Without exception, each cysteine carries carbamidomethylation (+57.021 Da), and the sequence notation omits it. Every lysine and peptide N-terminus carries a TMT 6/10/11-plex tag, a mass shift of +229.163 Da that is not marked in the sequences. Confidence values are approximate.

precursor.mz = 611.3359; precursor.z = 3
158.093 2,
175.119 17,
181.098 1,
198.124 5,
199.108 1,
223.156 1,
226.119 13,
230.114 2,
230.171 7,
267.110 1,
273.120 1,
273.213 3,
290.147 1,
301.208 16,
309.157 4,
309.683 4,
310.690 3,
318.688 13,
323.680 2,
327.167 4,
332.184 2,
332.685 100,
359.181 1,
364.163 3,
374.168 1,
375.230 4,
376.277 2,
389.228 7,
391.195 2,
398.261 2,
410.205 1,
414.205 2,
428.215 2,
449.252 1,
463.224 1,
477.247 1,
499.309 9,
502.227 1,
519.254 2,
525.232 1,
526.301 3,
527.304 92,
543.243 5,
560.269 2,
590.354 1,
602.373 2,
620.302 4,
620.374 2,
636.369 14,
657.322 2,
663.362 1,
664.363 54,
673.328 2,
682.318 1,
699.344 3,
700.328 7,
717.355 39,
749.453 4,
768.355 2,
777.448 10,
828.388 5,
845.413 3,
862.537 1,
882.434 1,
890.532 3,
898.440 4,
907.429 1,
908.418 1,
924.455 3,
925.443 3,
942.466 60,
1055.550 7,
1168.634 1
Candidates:
* APEHIIPQPTQTDR 99%
Mods: only the fixed ones
Monoisotopic mass: 1830.9791 Da
Share of listed intensity explained: 90%
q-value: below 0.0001
Protein: Microtubule-associated protein 1A (Map1a, Q9QYR6)
Position in protein: 1486-1499
Measured neutral mass: 1830.986 Da
Order not shown by the fragments: none
Fragment matches:
y1	175.119
y2	290.147
y3	391.195
y4	519.254
y5	620.302
y6	717.355
y6 2+	359.181
y7	845.413
y8	942.466
y9	1055.550
y10	1168.634
b1	301.208
b2	398.261
b3	527.304
b4	664.363
b4 2+	332.685
b5	777.448
b5 2+	389.228
b6	890.532
y1-NH3	158.093
y2-NH3	273.120
y3-NH3	374.168
y4-NH3	502.227
y6-H2O	699.344
y6-NH3	700.328
y7-NH3	828.388
y7-H2O 2+	414.205
y8-H2O	924.455
y8-NH3	925.443
y8-NH3 2+	463.224
b4-H2O 2+	323.680
a1	273.213
a3	499.309
a4	636.369
a5	749.453
a6	862.537
internal PT-H2O	181.098
internal PQ-CO	198.124
internal PT	199.108
internal PQ	226.119
internal TQ	230.114
internal EH	267.110
internal QPT-H2O	309.157
internal QPT	327.167
internal PEH	364.163
internal PTQT	428.215
internal PEHI	477.247
internal PTQTD	543.243
tag ion	230.171

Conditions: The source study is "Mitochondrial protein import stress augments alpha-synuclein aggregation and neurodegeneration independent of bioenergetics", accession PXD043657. Sample organism: Mus musculus. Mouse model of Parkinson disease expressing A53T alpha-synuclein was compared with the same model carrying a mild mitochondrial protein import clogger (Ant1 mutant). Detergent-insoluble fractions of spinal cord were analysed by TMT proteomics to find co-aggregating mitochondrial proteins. Recorded for this sample: material: spinal cord, Triton X-100 insoluble fraction; extract: 0.5% Triton X-100 insoluble fraction. Proteins were proteolysed with trypsin. The spectra were recorded on Orbitrap Fusion Lumos.